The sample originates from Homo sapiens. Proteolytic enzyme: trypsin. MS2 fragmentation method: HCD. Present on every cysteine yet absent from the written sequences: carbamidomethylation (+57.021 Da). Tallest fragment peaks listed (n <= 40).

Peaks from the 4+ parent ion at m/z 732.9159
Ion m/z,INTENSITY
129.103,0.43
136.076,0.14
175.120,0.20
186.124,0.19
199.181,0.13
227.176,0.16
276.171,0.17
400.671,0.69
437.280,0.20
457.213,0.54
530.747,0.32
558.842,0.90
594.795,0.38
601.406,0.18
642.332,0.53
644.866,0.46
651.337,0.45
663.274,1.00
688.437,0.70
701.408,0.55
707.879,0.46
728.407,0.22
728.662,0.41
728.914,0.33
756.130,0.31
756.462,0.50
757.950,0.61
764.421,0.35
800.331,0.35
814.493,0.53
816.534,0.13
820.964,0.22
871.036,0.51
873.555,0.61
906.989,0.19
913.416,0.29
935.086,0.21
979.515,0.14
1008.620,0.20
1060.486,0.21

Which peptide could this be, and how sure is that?
(ac)-ARDYDHLFKLLIIGDSGVGKSSLLLR - 99%

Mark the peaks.
y1 at 175.120, y5 at 601.406, y6 at 688.437, y7 at 816.534, y8 at 873.555, y8 2+ at 437.280, y11 2+ at 558.842, y13 2+ at 644.866, y14 2+ at 701.408, y15 2+ at 757.950, y16 2+ at 814.493, y17 2+ at 871.036, y18 2+ at 935.086, y19 2+ at 1008.620, y21 3+ at 756.130, b5 at 663.274, b6 at 800.331, b6 2+ at 400.671, b7 at 913.416, b7 2+ at 457.213, b8 at 1060.486, b8 2+ at 530.747, b9 2+ at 594.795, b10 2+ at 651.337, b11 2+ at 707.879, b12 2+ at 764.421, b13 2+ at 820.964, b15 2+ at 906.989, b10-H2O 2+ at 642.332, precursor-H2O 4+ at 728.407, precursor-NH3 4+ at 728.662, int(GK) at 186.124, int(LL-CO) at 199.181, int(LL) at 227.176, int(FK) at 276.171, Imm-Y at 136.076, precursor-NH3 4+ isotope at 728.914, y21 3+ isotope at 756.462